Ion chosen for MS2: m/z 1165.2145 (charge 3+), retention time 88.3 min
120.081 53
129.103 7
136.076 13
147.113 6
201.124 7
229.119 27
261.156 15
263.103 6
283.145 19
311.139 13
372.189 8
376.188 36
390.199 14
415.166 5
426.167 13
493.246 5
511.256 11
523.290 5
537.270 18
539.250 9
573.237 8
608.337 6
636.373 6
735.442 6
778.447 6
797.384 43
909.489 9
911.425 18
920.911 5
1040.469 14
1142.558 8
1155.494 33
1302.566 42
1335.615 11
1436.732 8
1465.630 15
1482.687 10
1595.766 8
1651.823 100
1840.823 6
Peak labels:
| m/z | ion |
|---|---|
| 147.113 | y1 +K |
| 261.156 | y2 +N |
| 390.199 | y3 +E |
| 537.270 | y4 +F |
| 797.384 | y6 +PY |
| 911.425 | y7 +N |
| 1040.469 | y8 +E |
| 1155.494 | y9 +D |
| 1302.566 | y10 +F |
| 1465.630 | y11 +Y |
| 1840.823 | y14 +IDF |
| 920.911 | y14^2+ |
| 229.119 | b2 +VE |
| 129.103 | y1-18 |
| 372.189 | y3-18 |
| 201.124 | a2 |
| 263.103 | DF internal |
| 283.145 | FY-28 internal |
| 311.139 | FY internal |
| 376.188 | IDF internal |
| 426.167 | DFY internal |
| 539.250 | IDFY internal |
| 573.237 | DFYF internal |
| 120.081 | immonium F |
| 136.076 | immonium Y |
Shortlist:
1) VEVTEFEDIKSGYRIDFYFDENPYFENK, probability 90%
Precursor mass error: +5.1 ppm
Share of listed intensity explained: 69%
Bond coverage: 12 of 27

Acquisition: Taxonomy: Homo sapiens. Experimental condition: material: bladder tissue; method: LC-MS/MS, Q Exactive HF. The proteins had been digested by trypsin. Method used for fragmentation: HCD.